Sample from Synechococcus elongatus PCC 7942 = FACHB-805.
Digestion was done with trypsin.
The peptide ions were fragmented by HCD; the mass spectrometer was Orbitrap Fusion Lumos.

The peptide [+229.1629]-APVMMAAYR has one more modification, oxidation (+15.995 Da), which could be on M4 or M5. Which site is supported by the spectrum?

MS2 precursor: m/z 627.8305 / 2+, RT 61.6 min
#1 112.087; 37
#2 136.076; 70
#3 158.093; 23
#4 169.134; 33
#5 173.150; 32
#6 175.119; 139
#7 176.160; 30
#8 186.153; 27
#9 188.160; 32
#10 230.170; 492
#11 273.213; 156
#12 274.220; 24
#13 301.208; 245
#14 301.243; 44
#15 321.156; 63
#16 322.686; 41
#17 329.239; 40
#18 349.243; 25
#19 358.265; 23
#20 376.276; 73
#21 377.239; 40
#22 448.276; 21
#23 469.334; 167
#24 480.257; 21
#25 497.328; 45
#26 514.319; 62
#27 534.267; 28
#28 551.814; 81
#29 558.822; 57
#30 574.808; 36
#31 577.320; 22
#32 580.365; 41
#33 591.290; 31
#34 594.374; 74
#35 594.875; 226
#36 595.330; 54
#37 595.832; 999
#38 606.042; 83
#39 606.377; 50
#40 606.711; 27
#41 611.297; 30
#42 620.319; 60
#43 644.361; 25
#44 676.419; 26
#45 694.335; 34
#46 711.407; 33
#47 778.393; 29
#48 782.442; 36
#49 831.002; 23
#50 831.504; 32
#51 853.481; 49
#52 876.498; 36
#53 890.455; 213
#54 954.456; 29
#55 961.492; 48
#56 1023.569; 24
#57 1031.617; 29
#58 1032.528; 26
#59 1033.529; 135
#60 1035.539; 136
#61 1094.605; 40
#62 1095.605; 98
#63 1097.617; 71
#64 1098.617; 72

The modified residue is M4: [+229.1629]-APVM[+15.9949]MAAYR. Compatible with y5 at 611.297 and b4 at 644.361: M4. Not compatible: M5.

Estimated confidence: very high, 99%
Fragment ions:
  112.087 Imm-R-NH3
  136.076 Imm-Y
  158.093 y1-NH3
  175.119 y1
  230.170 cleaved tag
  273.213 a1
  274.220 a1+i
  301.208 b1
  321.156 y2-NH3
  469.334 a3
  480.257 y4
  497.328 b3
  580.365 b4-CH4SO
  595.832 p-CH4SO(2+)
  611.297 y5
  644.361 b4
  694.335 y6-CH4SO
  711.407 b5-CH4SO
  782.442 b6-CH4SO
  853.481 b7-CH4SO
  890.455 y8-CH4SO
  954.456 y8
Probably co-isolated: [+229.1629]-FAENSVK[+229.1629] [z=2] - y1 376.276, b2 448.276, b3 577.320, y4 676.419, b5 778.393, y6 876.498